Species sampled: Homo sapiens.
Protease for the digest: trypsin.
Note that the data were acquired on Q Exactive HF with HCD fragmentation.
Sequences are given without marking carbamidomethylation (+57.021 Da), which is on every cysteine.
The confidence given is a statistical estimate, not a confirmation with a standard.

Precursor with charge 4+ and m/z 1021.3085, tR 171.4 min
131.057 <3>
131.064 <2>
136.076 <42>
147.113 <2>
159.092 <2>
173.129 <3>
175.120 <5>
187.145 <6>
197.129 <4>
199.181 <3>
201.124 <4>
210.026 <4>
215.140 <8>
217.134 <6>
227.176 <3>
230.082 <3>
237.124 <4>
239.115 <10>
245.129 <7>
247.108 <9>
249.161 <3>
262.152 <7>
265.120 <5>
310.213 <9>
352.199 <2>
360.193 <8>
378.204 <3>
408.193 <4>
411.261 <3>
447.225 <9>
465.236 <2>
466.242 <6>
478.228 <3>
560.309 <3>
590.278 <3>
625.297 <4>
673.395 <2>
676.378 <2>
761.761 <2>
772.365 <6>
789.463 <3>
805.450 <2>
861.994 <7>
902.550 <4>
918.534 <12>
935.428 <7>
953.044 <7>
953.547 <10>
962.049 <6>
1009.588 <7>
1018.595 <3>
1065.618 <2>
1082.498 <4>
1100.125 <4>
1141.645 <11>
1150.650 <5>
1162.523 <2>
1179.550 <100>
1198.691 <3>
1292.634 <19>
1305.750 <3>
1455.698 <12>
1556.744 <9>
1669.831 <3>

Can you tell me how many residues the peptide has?
Residue count: 33.

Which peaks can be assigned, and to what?
ion	m/z
Imm-Y	136.076
int. IS-CO	173.129
y1	175.120
int. TI-CO	187.145
int. TI-H2O	197.129
int. IL-CO	199.181
int. IS	201.124
int. TI	215.140
int. PF-CO	217.134
int. IL	227.176
int. YT-CO	237.124
b2	239.115
int. PF	245.129
int. YT-H2O	247.108
y2	262.152
int. YT	265.120
b3	352.199
int. LYT-H2O	360.193
int. LYT	378.204
int. PFY	408.193
int. SLYT	465.236
b4	466.242
y4	478.228
y9^2	590.278
y5	625.297
b6	676.378
y6	772.365
b7	789.463
b13^2	805.450
b14^2	861.994
b8	902.550
b15^2	918.534
y7	935.428
b16-H2O^2	953.044
b16-H2O^2 13C	953.547
b16^2	962.049
b17-H2O^2	1009.588
b17^2	1018.595
b9	1065.618
y8	1082.498
b18^2	1100.125
b19-H2O^2	1141.645
b19^2	1150.650
y9-NH3	1162.523
y9	1179.550
y10	1292.634
b22-NH3^2	1305.750
y11	1455.698
y12	1556.744
y13	1669.831

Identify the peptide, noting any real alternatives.
HTINPILLYFIHFLISLYTILTYIPFYFFSESR (99%)

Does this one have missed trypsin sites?
None were missed.

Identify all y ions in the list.
y1, y2, y4, y5, y6, y7, y8, y9, y10, y11, y12 and y13.

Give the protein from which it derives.
Fatty acid CoA ligase Acsl3 (ACSL3, O95573), residues 16 to 48.